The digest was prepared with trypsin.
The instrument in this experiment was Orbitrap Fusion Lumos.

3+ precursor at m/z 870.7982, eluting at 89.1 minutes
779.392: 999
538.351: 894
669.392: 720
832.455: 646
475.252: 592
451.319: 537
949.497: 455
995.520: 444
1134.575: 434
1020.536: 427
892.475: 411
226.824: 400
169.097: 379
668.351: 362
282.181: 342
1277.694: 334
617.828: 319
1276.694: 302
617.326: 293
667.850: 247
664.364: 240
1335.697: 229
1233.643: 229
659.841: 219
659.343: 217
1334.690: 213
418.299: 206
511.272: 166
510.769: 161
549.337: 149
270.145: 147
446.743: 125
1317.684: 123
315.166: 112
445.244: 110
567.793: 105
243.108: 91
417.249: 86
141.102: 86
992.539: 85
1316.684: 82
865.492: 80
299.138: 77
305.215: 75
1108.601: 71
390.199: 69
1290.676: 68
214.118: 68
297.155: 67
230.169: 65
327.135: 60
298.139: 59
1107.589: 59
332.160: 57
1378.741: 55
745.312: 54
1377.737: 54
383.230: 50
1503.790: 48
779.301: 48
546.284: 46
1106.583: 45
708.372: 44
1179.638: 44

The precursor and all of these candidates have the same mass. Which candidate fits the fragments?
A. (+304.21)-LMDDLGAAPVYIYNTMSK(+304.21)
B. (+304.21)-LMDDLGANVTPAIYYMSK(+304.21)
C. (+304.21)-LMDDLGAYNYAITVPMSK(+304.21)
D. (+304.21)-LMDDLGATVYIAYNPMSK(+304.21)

(+304.21)-LMDDLGANVTPAIYYMSK(+304.21), option B. Matched b and y ion counts: 10 for A, 19 for B, 10 for C and 10 for D.

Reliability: firm, 99%
Matched peaks: 451.319 (y1), 538.351 (y2), 669.392 (y3), 832.455 (y4), 995.520 (y5), 1108.601 (y6), 1179.638 (y7), 1276.694 (y8), 1377.737 (y9), 418.299 (b1), 549.337 (b2), 664.364 (b3), 779.392 (b4), 892.475 (b5), 949.497 (b6), 1020.536 (b7), 1134.575 (b8), 1233.643 (b9), 1334.690 (b10), 1316.684 (b10-H2O), 992.539 (a7), 1106.583 (a8), 141.102 (internal PA-CO), 169.097 (internal PA), 214.118 (internal NV), 243.108 (internal GAN), 270.145 (internal TPA), 282.181 (internal PAI), 297.155 (internal NVT-H2O), 299.138 (internal YY-CO), 315.166 (internal NVT), 327.135 (internal YY), 383.230 (internal TPAI), 445.244 (internal PAIY), 305.215 (whole tag), 1107.589 (a8 isotope), 1277.694 (y8 isotope), 1317.684 (b10-H2O isotope), 1335.697 (b10 isotope), 1378.741 (y9 isotope)